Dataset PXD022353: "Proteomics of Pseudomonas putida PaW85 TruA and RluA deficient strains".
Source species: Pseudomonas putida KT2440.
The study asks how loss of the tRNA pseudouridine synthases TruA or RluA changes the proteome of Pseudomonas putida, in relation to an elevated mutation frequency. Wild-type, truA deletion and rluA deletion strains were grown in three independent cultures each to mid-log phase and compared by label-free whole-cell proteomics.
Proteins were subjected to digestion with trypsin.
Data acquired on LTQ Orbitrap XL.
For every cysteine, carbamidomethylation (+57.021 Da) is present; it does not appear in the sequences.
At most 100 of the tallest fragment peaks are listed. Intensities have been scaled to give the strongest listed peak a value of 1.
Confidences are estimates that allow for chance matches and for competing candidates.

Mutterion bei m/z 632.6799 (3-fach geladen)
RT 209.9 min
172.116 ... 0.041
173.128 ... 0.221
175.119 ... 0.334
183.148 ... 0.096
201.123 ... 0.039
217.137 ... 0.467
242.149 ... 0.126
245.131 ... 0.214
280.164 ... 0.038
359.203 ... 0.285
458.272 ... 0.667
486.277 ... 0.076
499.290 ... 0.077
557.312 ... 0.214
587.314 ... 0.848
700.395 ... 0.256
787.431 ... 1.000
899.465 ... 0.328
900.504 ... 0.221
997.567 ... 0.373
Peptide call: MLAGLALNDPLSIEVSPR, firm, 99%
Modified residues: none | Formula: C83H142N22O26S | Precursor error: -0.4 ppm | Bonds covered: 10 of 17 | From protein: DEAD-box ATP-dependent RNA helicase RhpA (rhlE-I, Q88DQ7) | Location: 195-212 | Protein's organism: Pseudomonas putida | Observed mass: 1895.018 Da
Fragment matches:
787.431 y7
587.314 y5
458.272 y4
217.137 a2
997.567 y9
175.119 y1
899.465 b9
359.203 y3
700.395 y6
173.128 internal LS-CO
245.131 b2
557.312 b6
242.149 internal LAG
499.290 y9^2
486.277 b5
201.123 internal LS